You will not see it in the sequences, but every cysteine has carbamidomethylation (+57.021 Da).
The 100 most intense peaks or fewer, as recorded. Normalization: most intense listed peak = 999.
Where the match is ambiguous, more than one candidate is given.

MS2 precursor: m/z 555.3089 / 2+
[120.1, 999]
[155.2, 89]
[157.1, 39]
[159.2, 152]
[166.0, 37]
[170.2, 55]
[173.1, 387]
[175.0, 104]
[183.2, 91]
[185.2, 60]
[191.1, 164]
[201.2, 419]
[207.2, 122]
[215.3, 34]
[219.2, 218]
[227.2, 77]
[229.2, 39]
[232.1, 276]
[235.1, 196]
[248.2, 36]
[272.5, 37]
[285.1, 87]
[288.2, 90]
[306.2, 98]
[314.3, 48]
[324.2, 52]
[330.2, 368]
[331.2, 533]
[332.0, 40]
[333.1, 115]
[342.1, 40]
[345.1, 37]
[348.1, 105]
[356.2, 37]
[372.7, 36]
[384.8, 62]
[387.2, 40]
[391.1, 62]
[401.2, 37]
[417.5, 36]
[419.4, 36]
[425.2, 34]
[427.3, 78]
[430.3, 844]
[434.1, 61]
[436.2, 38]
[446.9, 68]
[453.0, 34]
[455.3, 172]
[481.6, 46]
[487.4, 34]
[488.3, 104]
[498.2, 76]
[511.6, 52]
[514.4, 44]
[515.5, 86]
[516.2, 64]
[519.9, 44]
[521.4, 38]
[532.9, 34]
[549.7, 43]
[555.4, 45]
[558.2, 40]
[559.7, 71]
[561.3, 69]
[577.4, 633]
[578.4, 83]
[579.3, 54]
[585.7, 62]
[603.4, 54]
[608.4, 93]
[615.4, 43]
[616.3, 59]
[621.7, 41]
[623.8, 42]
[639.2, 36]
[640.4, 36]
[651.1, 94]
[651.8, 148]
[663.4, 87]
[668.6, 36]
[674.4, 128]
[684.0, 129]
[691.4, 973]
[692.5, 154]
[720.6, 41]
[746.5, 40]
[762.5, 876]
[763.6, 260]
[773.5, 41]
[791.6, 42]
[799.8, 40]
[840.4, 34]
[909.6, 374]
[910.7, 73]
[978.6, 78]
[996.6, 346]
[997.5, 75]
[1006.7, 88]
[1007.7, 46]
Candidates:
- LSFANFVVGR [0.99]
Formula: C52H80N14O13
Calculated mass: 1108.6029 Da
Share of listed intensity explained: 65%
Bond coverage: 9 of 9
Protein: Chromosomal replication initiator protein DnaA (dnaA, A0AAX3WHE8)
Position in protein: 165-174
Fragment ions: 120.1 immonium F | 157.1 y_1-H2O | 173.1 a_2 | 175.0 y_1 | 183.2 b_2-H2O | 201.2 b_2 | 232.1 y_2 | 314.3 y_3-NH3 | 330.2 b_3-H2O | 331.2 y_3 | 348.1 b_3 | 401.2 b_4-H2O | 419.4 b_4 | 430.3 y_4 | 455.3 y_8++ | 516.2 b_5-NH3 | 577.4 y_5 | 578.4 y_5 13C | 663.4 b_6-NH3 | 674.4 y_6-NH3 | 691.4 y_6 | 692.5 y_6 13C | 762.5 y_7 | 763.6 y_7 13C | 909.6 y_8 | 910.7 y_8 13C | 978.6 y_9-H2O | 996.6 y_9 | 997.5 y_9 13C

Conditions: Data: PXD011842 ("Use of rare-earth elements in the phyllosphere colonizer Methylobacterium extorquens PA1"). Taxonomy: Methylorubrum extorquens PA1. Recorded for this sample: strain: PA1; material: bacterial cells. Proteins were subjected to digestion with trypsin. Run on Orbitrap Fusion, fragmented with HCD. Fragments were measured at unit resolution, so match them within 0.5 m/z.